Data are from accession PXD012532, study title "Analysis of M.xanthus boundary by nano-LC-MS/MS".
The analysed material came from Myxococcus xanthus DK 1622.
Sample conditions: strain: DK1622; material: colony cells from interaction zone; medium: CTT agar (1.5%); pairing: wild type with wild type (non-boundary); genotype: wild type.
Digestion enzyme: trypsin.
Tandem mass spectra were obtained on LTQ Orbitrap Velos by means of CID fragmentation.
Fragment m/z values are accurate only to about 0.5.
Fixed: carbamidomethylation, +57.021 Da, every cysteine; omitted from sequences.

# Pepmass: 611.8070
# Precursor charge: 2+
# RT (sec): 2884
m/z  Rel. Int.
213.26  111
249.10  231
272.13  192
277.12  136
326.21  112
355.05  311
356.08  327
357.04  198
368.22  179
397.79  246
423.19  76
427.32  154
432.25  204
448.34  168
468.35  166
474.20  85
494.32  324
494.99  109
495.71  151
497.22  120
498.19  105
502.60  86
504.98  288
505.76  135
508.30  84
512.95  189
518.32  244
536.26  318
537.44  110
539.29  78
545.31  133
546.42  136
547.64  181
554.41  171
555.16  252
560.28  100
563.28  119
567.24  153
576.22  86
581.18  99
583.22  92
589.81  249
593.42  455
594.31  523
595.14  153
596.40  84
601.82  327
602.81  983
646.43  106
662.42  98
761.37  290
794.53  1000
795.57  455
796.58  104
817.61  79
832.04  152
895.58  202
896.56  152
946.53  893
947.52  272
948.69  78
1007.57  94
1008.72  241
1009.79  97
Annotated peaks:
- 432.25: y3 +QER
- 545.31: y4 +I
- 646.43: y5 +T
- 761.37: y6 +D
- 946.53: y8 +GQ
- 277.12: b2 +LY
- 560.28: b5-NH3
- 249.10: a2
- 602.81: parent-H2O++
- 947.52: y8 isotope
Assignment: LYGQDTIQER - confident, 99%
Chemical formula: C52H83N15O19
Bond coverage: 5 of 9
Cleavage: one end was not made by the enzyme
Order not shown by the fragments: L1-Y2, G3-Q4, Q8-R10